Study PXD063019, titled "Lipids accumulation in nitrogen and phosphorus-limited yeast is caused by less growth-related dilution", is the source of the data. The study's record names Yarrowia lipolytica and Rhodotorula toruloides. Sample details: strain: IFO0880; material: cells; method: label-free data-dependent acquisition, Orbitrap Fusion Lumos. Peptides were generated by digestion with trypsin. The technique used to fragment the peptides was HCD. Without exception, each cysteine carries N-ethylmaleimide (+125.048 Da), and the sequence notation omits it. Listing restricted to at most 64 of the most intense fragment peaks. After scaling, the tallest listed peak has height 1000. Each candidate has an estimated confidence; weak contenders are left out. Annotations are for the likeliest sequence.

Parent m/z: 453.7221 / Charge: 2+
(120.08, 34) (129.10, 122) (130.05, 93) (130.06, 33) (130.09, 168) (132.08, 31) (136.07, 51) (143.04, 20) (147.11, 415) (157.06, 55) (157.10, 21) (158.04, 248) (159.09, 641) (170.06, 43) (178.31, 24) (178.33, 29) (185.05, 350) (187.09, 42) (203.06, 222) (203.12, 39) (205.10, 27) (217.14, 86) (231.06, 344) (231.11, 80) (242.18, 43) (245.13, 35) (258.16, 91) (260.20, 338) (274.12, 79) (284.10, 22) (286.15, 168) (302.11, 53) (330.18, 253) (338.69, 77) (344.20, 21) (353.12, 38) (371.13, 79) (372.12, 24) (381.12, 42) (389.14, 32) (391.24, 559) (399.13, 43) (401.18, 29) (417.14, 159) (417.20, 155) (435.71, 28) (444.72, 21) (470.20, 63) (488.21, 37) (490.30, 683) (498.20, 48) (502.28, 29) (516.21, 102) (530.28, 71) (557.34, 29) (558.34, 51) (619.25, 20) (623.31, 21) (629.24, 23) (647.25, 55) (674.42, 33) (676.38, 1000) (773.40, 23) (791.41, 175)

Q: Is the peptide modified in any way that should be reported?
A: Yes. What should be reported: deamidation on N1.

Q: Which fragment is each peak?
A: {"129.10": "y1-18", "130.09": "y1-17", "147.11": "y1", "159.09": "W immonium", "203.06": "a2", "203.12": "internal-VM-28", "217.14": "internal-MI-28", "231.06": "b2", "231.11": "internal-VM", "242.18": "y2-18", "245.13": "internal-MI", "258.16": "internal-WV-28", "260.20": "y2", "274.12": "internal-DW-28", "286.15": "internal-WV", "302.11": "internal-DW", "330.18": "y5-17^2", "338.69": "y5^2", "344.20": "internal-VMI", "389.14": "a3", "391.24": "y3", "399.13": "b3-18", "401.18": "internal-DWV", "417.14": "b3", "417.20": "internal-WVM", "444.72": "parent-18^2", "488.21": "a4", "490.30": "y4", "498.20": "b4-18", "516.21": "b4", "530.28": "internal-WVMI", "619.25": "a5", "629.24": "b5-18", "647.25": "b5", "676.38": "y5", "773.40": "y6-18", "791.41": "y6"}

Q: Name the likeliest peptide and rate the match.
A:
* N(+0.98)DWVMIK | 99%

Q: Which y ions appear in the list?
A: y1, y2, y3, y4, y5 and y6.

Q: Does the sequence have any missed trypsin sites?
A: Zero.